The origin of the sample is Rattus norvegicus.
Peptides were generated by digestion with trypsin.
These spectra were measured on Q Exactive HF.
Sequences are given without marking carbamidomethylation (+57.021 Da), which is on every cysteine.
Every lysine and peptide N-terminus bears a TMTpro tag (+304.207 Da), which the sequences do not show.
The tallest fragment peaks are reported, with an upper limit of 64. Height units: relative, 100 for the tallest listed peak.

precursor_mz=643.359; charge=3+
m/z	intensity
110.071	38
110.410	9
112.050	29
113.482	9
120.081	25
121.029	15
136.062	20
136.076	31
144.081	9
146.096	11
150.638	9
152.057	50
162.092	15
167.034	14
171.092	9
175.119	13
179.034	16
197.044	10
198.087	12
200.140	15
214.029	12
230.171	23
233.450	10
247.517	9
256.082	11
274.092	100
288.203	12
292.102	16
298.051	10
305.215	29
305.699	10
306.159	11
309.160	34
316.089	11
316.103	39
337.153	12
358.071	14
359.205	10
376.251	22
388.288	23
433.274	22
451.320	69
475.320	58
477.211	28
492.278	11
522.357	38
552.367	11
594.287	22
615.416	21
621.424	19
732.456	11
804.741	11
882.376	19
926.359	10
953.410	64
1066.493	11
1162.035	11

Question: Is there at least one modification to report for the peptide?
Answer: No, none to report.

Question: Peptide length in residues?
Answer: It has 11 residues.

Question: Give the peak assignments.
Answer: 451.320 is y1 | 522.357 is y2 | 621.424 is y3 | 594.287 is b2 | 882.376 is b4 | 953.410 is b5 | 1066.493 is b6 | 732.456 is y4-NH3 | 305.215 is whole tag

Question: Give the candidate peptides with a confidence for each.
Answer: CECQALLQVAK, 99%

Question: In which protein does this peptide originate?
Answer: cGMP-dependent 3',5'-cyclic phosphodiesterase (Pde2a, Q01062), residues 379 to 389.

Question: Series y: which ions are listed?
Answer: y1, y2 and y3.